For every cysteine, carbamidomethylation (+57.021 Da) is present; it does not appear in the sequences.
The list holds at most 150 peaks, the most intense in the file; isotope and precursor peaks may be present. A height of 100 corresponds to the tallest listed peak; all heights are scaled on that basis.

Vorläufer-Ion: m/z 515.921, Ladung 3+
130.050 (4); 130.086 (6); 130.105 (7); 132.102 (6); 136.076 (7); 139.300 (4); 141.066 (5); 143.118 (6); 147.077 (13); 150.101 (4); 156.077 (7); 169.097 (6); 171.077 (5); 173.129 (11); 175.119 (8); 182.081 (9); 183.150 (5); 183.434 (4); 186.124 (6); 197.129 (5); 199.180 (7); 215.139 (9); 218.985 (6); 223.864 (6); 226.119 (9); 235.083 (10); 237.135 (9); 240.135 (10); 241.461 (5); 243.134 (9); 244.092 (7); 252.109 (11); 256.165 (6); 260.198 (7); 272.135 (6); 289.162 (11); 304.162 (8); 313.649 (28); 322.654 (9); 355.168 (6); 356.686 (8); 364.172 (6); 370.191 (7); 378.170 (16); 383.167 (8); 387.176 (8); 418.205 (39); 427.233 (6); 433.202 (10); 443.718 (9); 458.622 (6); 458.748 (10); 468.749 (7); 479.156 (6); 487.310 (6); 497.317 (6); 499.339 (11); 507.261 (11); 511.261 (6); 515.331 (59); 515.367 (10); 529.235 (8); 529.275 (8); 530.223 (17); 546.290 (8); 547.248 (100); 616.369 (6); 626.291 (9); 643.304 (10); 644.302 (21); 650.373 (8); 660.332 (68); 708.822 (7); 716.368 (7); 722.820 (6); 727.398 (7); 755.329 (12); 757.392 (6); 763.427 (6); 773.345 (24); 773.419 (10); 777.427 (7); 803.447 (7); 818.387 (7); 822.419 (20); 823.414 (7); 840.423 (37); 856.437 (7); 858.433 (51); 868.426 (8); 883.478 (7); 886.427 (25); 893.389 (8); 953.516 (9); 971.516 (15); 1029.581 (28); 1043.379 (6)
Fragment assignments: 289.162 (y2), 418.205 (y3), 547.248 (y4), 660.332 (y5), 773.419 (y6), 529.275 (b4), 644.302 (b5), 322.654 (b5 2+), 773.345 (b6), 387.176 (b6 2+), 886.427 (b7), 443.718 (b7 2+), 272.135 (y2-NH3), 529.235 (y4-H2O), 530.223 (y4-NH3), 643.304 (y5-NH3), 383.167 (b3-H2O), 511.261 (b4-H2O), 626.291 (b5-H2O), 313.649 (b5-H2O 2+), 755.329 (b6-H2O), 378.170 (b6-H2O 2+), 868.426 (b7-H2O), 858.433 (a7), 215.139 (internal EL-CO), 243.134 (internal EL)
Assignment: EDRKDELIEERN (confident)
Modifications: none | Explained intensity: 46% | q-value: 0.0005 | Protein match: Zygote defective protein 12 (zyg-12, Q23529) | Location: 457-468 | Termini: one end was not made by the enzyme

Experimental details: The sample was obtained from Caenorhabditis elegans. Conditions of this sample: strain: syp-4::ha(ie29); gfp::cosa-1(meIs8); genotype: HA-tagged SYP-4, GFP-tagged COSA-1; material: meiotic nuclei from germline; time: young adult (48 hours after L1); medium: peptone-enriched nematode growth medium with E. coli OP50; treatment: bait: anti-HA antibody (SYP-4::HA); extract: anti-HA immunoprecipitation, in-gel digestion. Proteins were digested with chymotrypsin.